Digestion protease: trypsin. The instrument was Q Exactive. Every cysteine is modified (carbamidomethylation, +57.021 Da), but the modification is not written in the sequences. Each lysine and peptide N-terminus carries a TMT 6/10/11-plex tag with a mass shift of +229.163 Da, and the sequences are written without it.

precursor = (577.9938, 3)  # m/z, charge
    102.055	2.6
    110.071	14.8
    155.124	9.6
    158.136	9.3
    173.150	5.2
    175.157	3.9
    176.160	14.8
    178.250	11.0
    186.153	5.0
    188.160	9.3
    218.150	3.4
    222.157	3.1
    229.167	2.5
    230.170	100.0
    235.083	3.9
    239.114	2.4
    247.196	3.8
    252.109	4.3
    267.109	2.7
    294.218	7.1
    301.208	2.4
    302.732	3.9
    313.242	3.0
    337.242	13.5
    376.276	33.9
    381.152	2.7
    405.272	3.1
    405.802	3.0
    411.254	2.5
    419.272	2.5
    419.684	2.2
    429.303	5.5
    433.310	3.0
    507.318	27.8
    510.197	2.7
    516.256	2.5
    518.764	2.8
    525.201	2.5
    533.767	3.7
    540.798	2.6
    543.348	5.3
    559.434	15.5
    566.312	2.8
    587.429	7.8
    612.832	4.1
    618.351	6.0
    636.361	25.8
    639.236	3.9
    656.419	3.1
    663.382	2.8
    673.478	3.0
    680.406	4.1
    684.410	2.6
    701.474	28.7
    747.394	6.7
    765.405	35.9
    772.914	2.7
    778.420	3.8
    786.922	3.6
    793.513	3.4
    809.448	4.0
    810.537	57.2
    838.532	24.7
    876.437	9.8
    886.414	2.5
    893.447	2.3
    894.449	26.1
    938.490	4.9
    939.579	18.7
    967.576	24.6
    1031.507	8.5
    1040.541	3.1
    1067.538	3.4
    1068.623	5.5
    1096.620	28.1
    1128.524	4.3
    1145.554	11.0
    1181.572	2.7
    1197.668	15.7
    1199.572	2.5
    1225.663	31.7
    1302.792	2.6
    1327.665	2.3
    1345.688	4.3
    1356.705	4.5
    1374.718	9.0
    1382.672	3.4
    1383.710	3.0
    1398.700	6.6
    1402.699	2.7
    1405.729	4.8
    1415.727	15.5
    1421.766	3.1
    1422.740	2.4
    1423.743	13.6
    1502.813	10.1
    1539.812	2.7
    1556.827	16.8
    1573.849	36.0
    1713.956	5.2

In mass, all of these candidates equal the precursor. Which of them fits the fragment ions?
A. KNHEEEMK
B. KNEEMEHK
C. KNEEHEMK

Answer: A (KNHEEEMK).

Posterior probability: 0.99
Marked peaks: 102.055 (imm(E)), 110.071 (imm(H)), 230.170 (cleaved tag), 239.114 (int HE-CO), 252.109 (int NH), 267.109 (int HE), 294.218 (b1++), 376.276 (y1+), 381.152 (int NHE), 411.254 (b3-NH3++), 507.318 (y2+), 510.197 (int NHEE), 516.256 (y6++), 559.434 (a1+), 587.429 (b1+), 618.351 (y3-H2O+), 636.361 (y3+), 673.478 (a2+), 701.474 (b2+), 747.394 (y4-H2O+), 765.405 (y4+), 810.537 (a3+), 838.532 (b3+), 876.437 (y5-H2O+), 894.449 (y5+), 939.579 (a4+), 967.576 (b4+), 1031.507 (y6+), 1068.623 (a5+), 1096.620 (b5+), 1128.524 (y7-NH3+), 1145.554 (y7+), 1197.668 (a6+), 1225.663 (b6+), 1356.705 (b7+)